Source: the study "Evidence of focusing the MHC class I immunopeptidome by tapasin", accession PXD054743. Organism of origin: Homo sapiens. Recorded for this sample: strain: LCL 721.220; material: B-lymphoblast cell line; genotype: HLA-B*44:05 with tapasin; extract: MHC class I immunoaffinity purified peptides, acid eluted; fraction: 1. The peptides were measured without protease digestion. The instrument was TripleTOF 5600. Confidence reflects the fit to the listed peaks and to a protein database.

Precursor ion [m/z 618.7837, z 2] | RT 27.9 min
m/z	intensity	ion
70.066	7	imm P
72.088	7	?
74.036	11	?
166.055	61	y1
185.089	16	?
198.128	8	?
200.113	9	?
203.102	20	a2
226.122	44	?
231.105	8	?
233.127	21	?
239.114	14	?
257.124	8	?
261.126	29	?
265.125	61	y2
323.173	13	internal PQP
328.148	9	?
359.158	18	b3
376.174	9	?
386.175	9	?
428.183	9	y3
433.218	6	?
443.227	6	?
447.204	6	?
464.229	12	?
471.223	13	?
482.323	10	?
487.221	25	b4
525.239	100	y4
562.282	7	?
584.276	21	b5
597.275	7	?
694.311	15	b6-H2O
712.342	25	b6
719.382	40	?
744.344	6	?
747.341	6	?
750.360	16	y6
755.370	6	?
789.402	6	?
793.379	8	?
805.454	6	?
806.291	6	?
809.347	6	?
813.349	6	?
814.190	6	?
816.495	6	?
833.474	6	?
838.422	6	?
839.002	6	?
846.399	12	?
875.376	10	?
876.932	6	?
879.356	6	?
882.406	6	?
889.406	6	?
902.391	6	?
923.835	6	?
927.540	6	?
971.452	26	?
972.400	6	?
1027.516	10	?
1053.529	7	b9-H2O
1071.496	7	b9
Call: TEQQPQPYVM[Oxidation]
How sure: near certain
PTMs: oxidation on M10
Molecular formula: C53H81N13O19S
Precursor mass error: +2.9 ppm
Matched intensity: 45%
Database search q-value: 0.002
Species: Homo sapiens